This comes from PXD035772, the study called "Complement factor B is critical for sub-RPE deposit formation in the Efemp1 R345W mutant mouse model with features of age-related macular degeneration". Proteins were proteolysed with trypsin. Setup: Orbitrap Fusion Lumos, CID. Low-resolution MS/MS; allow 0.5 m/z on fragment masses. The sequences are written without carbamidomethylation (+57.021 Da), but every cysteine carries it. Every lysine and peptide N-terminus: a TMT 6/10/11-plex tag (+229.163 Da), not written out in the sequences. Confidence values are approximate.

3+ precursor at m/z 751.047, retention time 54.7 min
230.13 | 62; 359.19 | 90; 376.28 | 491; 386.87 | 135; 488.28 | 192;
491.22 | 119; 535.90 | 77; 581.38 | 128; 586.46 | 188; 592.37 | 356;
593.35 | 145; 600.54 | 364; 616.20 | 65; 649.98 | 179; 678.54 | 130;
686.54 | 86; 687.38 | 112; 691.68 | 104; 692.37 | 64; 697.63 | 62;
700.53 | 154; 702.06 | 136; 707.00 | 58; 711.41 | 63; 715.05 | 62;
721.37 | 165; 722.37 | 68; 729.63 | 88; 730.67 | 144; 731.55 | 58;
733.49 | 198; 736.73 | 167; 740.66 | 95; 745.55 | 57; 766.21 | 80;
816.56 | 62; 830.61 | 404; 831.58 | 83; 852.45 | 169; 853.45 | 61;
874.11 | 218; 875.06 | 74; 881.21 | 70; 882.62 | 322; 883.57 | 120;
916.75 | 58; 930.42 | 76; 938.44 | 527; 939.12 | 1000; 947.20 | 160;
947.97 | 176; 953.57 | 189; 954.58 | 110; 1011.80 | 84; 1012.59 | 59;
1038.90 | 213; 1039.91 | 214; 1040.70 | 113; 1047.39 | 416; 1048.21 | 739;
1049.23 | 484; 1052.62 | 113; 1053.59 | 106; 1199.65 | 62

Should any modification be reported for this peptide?
No, none.

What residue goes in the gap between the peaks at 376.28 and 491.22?
It works out to 114.94, which fits aspartate (D) (residue mass 115.03).

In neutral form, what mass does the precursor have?
The expression (m/z − 1.00728) × 3 evaluates to 2250.119 Da.

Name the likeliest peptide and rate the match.
EEQRPSNEVTMETDK (prob. 0.99)

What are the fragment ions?
359.19 (b1), 376.28 (y1), 386.87 (b4^2), 488.28 (b2), 491.22 (y2), 535.90 (b7^2), 592.37 (y3), 593.35 (y3 13C), 600.54 (b8^2), 616.20 (b3), 649.98 (b9^2), 700.53 (b10^2), 721.37 (y4), 722.37 (y4 13C), 740.66 (y11^2), 766.21 (b11^2), 830.61 (b12^2), 852.45 (y5), 853.45 (y5 13C), 881.21 (b13^2), 882.62 (y13^2), 938.44 (b14^2), 947.20 (y14^2), 953.57 (y6), 954.58 (y6 13C), 1052.62 (y7), 1199.65 (b8)